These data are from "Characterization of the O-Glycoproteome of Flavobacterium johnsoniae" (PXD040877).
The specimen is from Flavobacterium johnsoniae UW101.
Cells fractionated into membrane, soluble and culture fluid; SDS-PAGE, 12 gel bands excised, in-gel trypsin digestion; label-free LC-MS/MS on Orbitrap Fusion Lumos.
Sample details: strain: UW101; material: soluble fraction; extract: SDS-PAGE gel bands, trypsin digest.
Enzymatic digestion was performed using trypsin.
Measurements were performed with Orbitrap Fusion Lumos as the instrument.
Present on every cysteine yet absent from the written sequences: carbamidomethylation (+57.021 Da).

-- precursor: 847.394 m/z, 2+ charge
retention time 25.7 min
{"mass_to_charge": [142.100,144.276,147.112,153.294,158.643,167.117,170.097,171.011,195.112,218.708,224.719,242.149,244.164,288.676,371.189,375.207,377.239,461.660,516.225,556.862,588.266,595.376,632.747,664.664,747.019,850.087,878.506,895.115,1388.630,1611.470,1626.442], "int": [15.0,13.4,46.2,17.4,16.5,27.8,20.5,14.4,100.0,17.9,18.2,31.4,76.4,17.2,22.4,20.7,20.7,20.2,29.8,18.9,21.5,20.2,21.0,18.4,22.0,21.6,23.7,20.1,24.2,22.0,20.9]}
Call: IQEM(+15.99)TEKWEQMPK (85%) or IQEMTEKWEQM(+15.99)PK (5%)
Chemical formula: C73H116N18O24S2
Calculated monoisotopic mass: 1692.7851 Da
Measured neutral mass: 1692.773 Da
Annotation, assuming the first:
244.164: y(2)
147.112: y(1)
242.149: b(2)
371.189: b(3)
375.207: y(3)